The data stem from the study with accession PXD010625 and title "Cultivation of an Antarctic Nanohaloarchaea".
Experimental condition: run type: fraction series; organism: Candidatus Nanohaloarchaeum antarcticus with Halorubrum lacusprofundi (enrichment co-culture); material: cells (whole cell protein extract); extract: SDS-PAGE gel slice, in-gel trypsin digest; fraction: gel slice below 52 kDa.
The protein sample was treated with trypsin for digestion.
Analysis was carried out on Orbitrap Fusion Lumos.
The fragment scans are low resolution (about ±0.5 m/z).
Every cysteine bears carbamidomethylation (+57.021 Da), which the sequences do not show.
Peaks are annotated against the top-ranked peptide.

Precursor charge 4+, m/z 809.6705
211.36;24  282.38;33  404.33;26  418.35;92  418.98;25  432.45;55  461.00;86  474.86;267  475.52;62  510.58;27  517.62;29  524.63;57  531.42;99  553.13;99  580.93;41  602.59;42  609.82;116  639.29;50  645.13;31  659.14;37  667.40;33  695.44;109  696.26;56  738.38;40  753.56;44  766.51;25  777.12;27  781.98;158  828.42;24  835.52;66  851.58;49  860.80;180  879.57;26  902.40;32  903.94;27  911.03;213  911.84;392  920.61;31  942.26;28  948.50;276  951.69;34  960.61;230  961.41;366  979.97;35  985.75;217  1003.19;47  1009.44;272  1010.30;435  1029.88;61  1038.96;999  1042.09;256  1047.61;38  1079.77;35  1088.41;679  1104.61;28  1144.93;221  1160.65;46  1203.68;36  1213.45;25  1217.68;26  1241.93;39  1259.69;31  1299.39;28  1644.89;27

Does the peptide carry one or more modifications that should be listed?
No modifications to list.

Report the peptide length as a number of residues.
29 residues.

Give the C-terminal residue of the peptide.
Residue: arginine (R).

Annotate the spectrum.
695.44 is y11(2+), 911.03 is y15(2+), 960.61 is y16(2+) +V, 1010.30 is y17(2+) +V, 1038.96 is y18(2+) +G, 1088.41 is y19(2+) +V, 1144.93 is y20(2+) +L, 1213.45 is y21(2+) +H, 1241.93 is y22(2+) +G, 1299.39 is y23(2+) +D, 985.75 is y26(3+) +LDE, 1009.44 is y27(3+) +A, 282.38 is b3 +LPA, 639.29 is b6 +LDE, 948.50 is b9 +DGH, 474.86 is b9(2+), 531.42 is b10(2+) +L, 580.93 is b11(2+) +V, 659.14 is b13(2+) +GV, 1259.69 is y10-NH3, 851.58 is y14-H2O(2+), 860.80 is y14(2+) or y23-H2O(3+)

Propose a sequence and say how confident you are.
* LPALDEDGHLVGVVTTNDIVEFVVRDQER, secure

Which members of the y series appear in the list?
y11, y15, y16, y17, y18, y19, y20, y21, y22, y23, y26 and y27.